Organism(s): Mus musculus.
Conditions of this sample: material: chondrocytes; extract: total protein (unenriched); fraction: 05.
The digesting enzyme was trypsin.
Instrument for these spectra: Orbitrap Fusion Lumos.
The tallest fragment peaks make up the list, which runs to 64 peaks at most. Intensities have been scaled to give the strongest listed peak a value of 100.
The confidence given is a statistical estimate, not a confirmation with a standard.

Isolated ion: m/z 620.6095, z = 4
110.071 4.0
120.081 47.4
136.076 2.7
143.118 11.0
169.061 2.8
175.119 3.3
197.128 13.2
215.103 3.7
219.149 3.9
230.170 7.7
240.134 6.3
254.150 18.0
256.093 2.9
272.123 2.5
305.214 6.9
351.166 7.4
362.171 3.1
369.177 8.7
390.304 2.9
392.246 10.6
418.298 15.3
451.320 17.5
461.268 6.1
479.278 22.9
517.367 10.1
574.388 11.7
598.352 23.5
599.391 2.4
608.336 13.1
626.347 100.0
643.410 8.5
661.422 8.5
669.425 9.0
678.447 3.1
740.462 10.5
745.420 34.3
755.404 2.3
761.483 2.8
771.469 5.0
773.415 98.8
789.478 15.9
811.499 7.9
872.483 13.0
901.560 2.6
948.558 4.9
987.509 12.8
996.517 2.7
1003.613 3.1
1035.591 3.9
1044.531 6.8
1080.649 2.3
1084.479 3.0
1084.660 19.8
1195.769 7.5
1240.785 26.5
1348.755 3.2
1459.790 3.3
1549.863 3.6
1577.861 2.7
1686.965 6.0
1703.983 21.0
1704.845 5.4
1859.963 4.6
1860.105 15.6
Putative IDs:
1. (tmtpro)-LVGSQLTQALESHAAAFK(tmtpro), 99%
Mods: a TMTpro tag on the N-terminus and a TMTpro tag on K18
Formula: C99[13C]14H185N25[15N]4O32
Backbone bonds with an ion: 14 of 17
Species: Mus musculus
Peak labels:
110.071,immonium H
120.081,immonium F
305.214,whole tag
390.304,a1
418.298,b1
451.320,y1
517.367,b2
574.388,b3
643.410,b4-H2O
661.422,b4
669.425,y3
740.462,y4
761.483,a5
771.469,b5-H2O
789.478,b5
811.499,y5
948.558,y6
1003.613,b7
1035.591,y7
1348.755,y10
1459.790,y11-NH3
1577.861,y12